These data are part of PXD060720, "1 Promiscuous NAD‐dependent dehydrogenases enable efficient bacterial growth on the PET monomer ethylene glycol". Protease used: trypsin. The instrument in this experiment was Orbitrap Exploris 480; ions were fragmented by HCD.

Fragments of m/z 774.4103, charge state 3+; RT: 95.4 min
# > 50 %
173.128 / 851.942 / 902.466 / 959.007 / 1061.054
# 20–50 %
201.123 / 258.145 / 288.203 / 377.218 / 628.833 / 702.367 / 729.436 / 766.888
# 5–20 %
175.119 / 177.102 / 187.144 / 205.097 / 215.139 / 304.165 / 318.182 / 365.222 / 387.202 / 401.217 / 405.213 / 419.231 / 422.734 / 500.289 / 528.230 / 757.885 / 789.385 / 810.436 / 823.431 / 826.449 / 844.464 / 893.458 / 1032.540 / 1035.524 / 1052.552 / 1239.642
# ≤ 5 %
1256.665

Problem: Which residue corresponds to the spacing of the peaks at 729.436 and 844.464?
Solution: With a residue mass of 115.027, asparagine (N) with deamidation matches the gap of 115.028.

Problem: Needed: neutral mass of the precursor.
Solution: The calculation (m/z − 1.00728) × 3 returns 2320.209 Da.

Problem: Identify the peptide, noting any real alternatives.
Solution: TVGFLTGIEFPVSEN[Deamidated]GRVELR 0.99

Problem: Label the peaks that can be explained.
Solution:
a2 173.13
y1 175.12
int. GF-CO 177.10
int. LT-CO 187.14
b2 201.12
int. GF 205.10
int. LT 215.14
b3 258.15
y2 288.20
int. VGF 304.17
int. GFL 318.18
y6^2 365.22
a4 377.22
b4-H2O 387.20
b4 405.21
int. GFLT 419.23
y7^2 422.73
b5-H2O 500.29
int. PVSEN[Deamidated] 528.23
y11^2 628.83
y12^2 702.37
y6 729.44
y13-H2O^2 757.89
y13^2 766.89
y14^2 823.43
y7-H2O 826.45
y7 844.46
y15^2 851.94
y16-H2O^2 893.46
y16^2 902.47
y17^2 959.01
y18^2 1032.54
y19^2 1061.05
y11-NH3 1239.64
y11 1256.67

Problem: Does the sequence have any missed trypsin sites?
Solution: The peptide has 1, after R17.

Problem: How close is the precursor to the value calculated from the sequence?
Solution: The mass error is +1.2 ppm, as the calculated m/z is 774.4094.

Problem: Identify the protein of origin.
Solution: Outer membrane protein assembly factor BamA (bamA, A1B971), residues 511 to 531.

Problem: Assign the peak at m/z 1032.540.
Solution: At m/z 1032.540 the ion is y18^2, which denotes the last 18 residues (FLTGIEFPVSENGRVELR), charge 2+.